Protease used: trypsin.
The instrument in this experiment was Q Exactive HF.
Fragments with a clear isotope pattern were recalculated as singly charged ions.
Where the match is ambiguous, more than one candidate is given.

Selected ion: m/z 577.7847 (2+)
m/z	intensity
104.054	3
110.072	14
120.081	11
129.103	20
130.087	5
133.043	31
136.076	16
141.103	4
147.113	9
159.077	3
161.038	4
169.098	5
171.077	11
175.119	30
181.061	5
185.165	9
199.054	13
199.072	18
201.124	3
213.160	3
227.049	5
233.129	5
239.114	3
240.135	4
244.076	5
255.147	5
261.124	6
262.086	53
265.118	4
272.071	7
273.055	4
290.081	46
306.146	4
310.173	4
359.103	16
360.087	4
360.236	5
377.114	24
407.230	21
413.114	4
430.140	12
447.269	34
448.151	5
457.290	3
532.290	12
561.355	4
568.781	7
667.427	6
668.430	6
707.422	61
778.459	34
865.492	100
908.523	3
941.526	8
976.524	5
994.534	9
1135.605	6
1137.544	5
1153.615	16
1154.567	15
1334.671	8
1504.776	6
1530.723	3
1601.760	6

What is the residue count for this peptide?
9 amino acid residues.

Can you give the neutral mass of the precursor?
The m/z less the proton mass (1.00728), all multiplied by 2, is 1153.555 Da.

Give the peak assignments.
175.119 is y1+, 360.236 is y2+, 447.269 is y3+, 707.422 is y5+, 778.459 is y6+, 865.492 is y7+, 994.534 is y8+, 290.081 is b2+, 377.114 is b3+, 448.151 is b4+, 976.524 is y8-H2O+, 272.071 is b2-H2O+, 359.103 is b3-H2O+, 430.140 is b4-H2O+, 133.043 is a1+, 262.086 is a2+, 568.781 is p-H2O++, 1154.567 is p+, 159.077 is SA internal, 201.124 is LS internal, 306.146 is SAF internal, 120.081 is imm. F

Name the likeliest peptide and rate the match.
1) C(+57.02)ESAFLSK(+57.02)R | 0.90

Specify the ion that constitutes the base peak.
m/z 865.492: y7+, the last 7 residues (SAFLSKR), charge 1+.

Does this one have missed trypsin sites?
None.

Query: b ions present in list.
b2, b3 and b4.

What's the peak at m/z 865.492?
The ion observed at m/z 865.492 is y7+. It represents the last 7 residues (SAFLSKR), charge 1+.